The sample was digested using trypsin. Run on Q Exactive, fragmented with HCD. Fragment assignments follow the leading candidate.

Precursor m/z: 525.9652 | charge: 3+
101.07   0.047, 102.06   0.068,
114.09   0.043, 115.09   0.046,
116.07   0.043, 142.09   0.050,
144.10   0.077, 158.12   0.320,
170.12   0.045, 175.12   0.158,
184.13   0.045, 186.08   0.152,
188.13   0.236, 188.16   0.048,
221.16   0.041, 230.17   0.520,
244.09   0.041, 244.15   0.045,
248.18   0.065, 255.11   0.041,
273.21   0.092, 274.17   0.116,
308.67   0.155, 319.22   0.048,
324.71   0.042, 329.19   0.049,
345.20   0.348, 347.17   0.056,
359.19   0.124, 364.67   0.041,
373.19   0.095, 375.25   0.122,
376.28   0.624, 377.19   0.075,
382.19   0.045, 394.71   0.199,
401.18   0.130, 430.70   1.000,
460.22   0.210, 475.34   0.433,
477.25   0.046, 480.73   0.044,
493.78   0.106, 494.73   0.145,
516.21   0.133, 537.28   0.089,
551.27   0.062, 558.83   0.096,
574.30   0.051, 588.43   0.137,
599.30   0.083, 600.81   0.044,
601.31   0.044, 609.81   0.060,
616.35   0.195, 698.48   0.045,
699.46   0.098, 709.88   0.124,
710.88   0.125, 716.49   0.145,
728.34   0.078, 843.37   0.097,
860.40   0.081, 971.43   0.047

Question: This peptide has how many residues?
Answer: 9 residues.

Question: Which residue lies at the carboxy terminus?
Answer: K, that is, lysine.

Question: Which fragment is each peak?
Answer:
- y1 +K(+229.16), 376.28
- y2 +V, 475.34
- y3 +L, 588.43
- y4 +Q, 716.49
- y7++ +RED, 558.83
- y8++ +D, 616.35
- b1 +(+229.16)-D, 345.20
- b2 +D, 460.22
- b3++ +R, 308.67
- b4++ +E, 373.19
- b5 +D, 860.40
- b5++, 430.70
- b6++ +Q, 494.73
- b7++ +L, 551.27
- b8++ +V, 600.81
- y4-H2O, 698.48
- y4-NH3, 699.46
- b3-NH3, 599.30
- b4-NH3, 728.34
- b4-NH3++, 364.67
- b5-NH3, 843.37
- b6-NH3, 971.43
- internal DQ, 244.09
- internal DRE, 401.18
- internal DRED, 516.21
- Imm-Q, 101.07
- Imm-E, 102.06
- whole tag, 230.17
- b8++ isotope, 601.31

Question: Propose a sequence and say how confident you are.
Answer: {"(+229.16)-DDREDQLVK(+229.16)": 0.99}

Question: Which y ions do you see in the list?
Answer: y1, y2, y3, y4, y7 and y8.

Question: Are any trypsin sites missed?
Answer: 1 skipped, after R3.

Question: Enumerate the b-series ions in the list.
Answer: b1, b2, b3, b4, b5, b6, b7 and b8.

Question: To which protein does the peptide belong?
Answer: CAP-Gly domain-containing linker protein 1 (Clip1, Q922J3), residues 866 to 874.